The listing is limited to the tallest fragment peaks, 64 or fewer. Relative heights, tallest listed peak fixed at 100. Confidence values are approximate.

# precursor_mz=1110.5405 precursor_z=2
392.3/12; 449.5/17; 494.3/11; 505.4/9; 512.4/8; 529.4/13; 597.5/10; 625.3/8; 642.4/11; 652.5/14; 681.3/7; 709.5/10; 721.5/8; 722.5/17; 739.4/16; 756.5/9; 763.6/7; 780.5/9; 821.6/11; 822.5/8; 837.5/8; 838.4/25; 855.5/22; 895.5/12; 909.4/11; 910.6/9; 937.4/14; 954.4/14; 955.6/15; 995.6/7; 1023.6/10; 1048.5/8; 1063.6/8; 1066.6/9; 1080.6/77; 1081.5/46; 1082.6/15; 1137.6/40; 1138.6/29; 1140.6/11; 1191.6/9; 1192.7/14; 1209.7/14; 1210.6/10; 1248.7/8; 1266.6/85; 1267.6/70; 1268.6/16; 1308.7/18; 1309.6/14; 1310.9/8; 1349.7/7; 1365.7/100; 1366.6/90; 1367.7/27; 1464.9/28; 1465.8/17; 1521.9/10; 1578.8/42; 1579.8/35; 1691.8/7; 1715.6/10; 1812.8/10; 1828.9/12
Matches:
  LGEDNINVVE[+57.0215]GNEQFISASK (0.60)
  LGEDNINVVEGNE[+57.0215]QFISASK (0.10)
Localization is not certain.
Observed mass: 2219.066 Da
Annotated peaks (best match):
y12: 1365.7
y12+i: 1366.6
y11: 1266.6
y10: 1080.6
y11+i: 1267.6
y10+i: 1081.5
y14: 1578.8
y14+i: 1579.8
b8-NH3: 838.4
b8: 855.5
b7-NH3: 739.4
b9-NH3: 937.4
b9: 954.4
y6: 652.5
b16: 1828.9
y4: 392.3
b10: 1140.6
y8: 909.4
b6: 642.4
y9: 1023.6
y5: 505.4
b7: 756.5
y7: 780.5
b8-H2O or y15-H2O^2: 837.5
b6-NH3: 625.3
b5-NH3: 512.4
y10-NH3: 1063.6
y11-H2O: 1248.7
y15: 1691.8

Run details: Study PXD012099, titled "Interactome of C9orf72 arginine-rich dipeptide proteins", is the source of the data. Sample from Drosophila melanogaster. Proteins were cut into peptides with trypsin. Instrument used: LTQ Orbitrap Velos. Fragmentation used: CID. Fragments were measured at unit resolution, so match them within 0.5 m/z.